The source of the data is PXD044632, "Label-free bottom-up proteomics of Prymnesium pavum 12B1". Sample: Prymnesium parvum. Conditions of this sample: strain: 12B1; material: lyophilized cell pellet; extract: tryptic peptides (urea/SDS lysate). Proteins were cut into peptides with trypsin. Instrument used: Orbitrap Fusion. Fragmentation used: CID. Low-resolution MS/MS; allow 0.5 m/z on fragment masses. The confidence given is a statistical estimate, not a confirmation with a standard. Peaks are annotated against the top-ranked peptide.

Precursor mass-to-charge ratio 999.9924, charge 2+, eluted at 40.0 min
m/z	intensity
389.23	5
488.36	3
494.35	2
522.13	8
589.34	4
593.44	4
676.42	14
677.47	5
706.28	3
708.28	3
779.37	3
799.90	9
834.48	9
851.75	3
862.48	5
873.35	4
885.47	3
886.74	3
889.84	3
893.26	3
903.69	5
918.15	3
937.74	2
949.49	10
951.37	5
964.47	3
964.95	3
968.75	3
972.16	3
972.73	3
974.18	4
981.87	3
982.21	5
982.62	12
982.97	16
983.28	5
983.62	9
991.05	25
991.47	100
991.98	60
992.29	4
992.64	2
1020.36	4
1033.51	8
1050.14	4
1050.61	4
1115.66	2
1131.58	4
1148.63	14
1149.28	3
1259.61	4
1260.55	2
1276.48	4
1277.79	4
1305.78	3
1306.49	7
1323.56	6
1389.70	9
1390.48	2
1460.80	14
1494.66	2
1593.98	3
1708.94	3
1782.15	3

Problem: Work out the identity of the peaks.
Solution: {"y4+": 389.23, "y5+": 488.36, "y6+": 589.34, "y7+": 676.42, "y9+": 862.48, "y10+": 949.49, "y12+": 1148.63, "y14+": 1389.70, "y15+": 1460.80, "y18++": 885.47, "b10+": 1050.61, "b13+": 1323.56, "y12-NH3+": 1131.58, "y13-NH3+": 1259.61, "b5-NH3+": 522.13, "b6-NH3+": 593.44, "b8-NH3+": 834.48, "b10-NH3+": 1033.51, "b13-H2O+": 1305.78, "b15-NH3+": 1494.66, "precursor-H2O++": 991.47, "precursor-NH3++": 991.98, "y7+ iso1": 677.47, "y13-NH3+ iso1": 1260.55}

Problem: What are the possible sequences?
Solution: QTTAHALQQASADSTVNAGK
Posterior probability: 99%

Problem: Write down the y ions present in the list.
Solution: y4, y5, y6, y7, y9, y10, y12, y14, y15 and y18.

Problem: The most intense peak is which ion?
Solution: m/z 991.47 is precursor-H2O++: the whole peptide after loss of water.